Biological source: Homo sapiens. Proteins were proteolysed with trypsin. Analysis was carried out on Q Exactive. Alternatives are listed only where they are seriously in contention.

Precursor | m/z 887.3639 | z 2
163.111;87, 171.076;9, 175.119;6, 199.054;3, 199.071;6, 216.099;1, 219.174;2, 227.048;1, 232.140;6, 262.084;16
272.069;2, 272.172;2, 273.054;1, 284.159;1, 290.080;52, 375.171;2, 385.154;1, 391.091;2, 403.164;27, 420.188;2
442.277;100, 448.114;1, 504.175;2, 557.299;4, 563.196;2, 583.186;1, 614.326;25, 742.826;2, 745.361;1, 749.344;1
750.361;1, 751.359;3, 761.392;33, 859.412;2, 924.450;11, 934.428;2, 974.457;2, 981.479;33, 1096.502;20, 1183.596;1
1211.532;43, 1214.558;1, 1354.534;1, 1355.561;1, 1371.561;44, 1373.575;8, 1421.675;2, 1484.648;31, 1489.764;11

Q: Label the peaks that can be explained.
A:
ion	m/z
y1 +R	175.12
y2 +G	232.14
y4 +PL	442.28
y5 +D	557.30
y6 +G	614.33
y7 +F	761.39
y8 +Y	924.45
y9 +G	981.48
y10 +D	1096.50
y11 +D	1211.53
y12 +C[Carbamidomethyl]	1371.56
y13 +L	1484.65
y13^2	742.83
b2 +C[Carbamidomethyl]E	290.08
b3 +L	403.16
b4 +C[Carbamidomethyl]	563.20
y12-17	1354.53
b2-18	272.07
b3-18	385.15
a2	262.08
a3	375.17
internal C[Carbamidomethyl]DD	391.09
internal C[Carbamidomethyl]DDG	448.11
internal LC[Carbamidomethyl]DD	504.18

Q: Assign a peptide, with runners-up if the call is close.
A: C[Carbamidomethyl]ELC[Carbamidomethyl]DDGYFGDPLGR 0.99

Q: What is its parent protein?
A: Laminin subunit gamma-1 (LAMC1, P11047), residues 804 to 818.

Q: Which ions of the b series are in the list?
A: b2, b3 and b4.

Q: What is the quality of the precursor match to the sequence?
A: Theoretical m/z 887.3640; mass error -0.1 ppm.